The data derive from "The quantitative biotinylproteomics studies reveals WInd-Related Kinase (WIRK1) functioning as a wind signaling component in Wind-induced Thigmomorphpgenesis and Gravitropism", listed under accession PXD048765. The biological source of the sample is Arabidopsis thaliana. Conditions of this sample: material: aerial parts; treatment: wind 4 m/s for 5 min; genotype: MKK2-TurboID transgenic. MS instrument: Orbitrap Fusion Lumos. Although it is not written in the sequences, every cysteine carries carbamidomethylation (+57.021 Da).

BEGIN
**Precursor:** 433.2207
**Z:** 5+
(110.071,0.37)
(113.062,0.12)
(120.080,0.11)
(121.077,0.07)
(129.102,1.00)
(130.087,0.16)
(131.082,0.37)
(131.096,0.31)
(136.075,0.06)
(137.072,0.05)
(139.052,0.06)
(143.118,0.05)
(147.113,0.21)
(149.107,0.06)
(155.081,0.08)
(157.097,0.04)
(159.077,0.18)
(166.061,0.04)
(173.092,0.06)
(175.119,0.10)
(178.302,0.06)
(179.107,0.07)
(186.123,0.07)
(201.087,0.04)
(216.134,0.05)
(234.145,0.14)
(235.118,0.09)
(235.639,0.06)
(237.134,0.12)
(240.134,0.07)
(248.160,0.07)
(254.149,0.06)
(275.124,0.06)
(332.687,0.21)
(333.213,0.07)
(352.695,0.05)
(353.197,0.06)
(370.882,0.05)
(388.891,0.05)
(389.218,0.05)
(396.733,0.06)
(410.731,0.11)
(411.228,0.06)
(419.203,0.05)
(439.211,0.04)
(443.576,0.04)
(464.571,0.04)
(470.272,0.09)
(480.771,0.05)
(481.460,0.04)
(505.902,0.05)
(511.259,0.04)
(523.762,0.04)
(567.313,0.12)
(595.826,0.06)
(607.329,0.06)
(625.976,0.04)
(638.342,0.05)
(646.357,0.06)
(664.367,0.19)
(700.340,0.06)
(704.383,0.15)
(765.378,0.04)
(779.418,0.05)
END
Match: ASAEKFHHM[+15.9949]FAGKPHHVSK, probability 99%
Elemental formula: C97H144N30O25S | Mass error: +1.5 ppm | Share of listed intensity explained: 48% | Cleavages seen: 9 of 18 | Measured neutral mass: 2161.067 Da
Matched peaks: {"imm(H)": 110.071, "imm(F)": 120.080, "y1-H2O": 129.102, "y1-NH3": 130.087, "a2": 131.082, "y1": 147.113, "b2": 159.077, "y2-H2O": 216.134, "y2": 234.145, "y4^2+": 235.639, "y3": 333.213, "y6^2+": 352.695, "y12^3+": 464.571, "y4": 470.272, "y9^2+": 480.771, "y5": 607.329, "y6": 704.383}